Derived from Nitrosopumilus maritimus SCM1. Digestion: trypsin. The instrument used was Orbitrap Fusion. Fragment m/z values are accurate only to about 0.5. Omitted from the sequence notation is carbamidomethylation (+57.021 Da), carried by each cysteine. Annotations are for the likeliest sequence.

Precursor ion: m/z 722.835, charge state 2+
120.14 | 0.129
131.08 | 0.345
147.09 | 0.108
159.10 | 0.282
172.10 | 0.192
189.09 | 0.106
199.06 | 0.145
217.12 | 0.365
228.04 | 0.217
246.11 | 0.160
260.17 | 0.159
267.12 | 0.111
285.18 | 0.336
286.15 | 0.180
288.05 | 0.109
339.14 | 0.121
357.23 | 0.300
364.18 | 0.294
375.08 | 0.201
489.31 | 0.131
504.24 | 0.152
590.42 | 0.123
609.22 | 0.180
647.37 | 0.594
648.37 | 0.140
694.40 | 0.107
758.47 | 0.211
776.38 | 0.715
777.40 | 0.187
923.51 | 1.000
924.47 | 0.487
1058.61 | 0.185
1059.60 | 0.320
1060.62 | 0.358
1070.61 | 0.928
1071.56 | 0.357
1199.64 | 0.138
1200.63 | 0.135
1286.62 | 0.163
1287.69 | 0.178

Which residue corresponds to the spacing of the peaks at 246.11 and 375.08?
A difference of 128.97 is observed; it matches glutamate (E), residue mass 129.04.

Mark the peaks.
120.14 Imm-F, 131.08 a2, 147.09 y1, 159.10 b2, 228.04 b3-H2O, 246.11 b3, 260.17 y2, 357.23 b4-H2O or y3-H2O, 375.08 b4, 489.31 y4, 504.24 b5-H2O, 590.42 y5, 647.37 y6, 648.37 y6 M+1, 758.47 y7-H2O, 776.38 y7, 777.40 y7 M+1, 923.51 y8, 924.47 y8 M+1, 1070.61 y9, 1071.56 y9 M+1, 1199.64 y10, 1286.62 y11

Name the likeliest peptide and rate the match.
SASEFFEGTNDIK 0.99

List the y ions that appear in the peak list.
y1, y2, y4, y5, y6, y7, y8, y9, y10 and y11.

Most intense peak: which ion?
Assignment for m/z 923.51: y8, i.e. the last 8 residues (FEGTNDIK), charge 1+.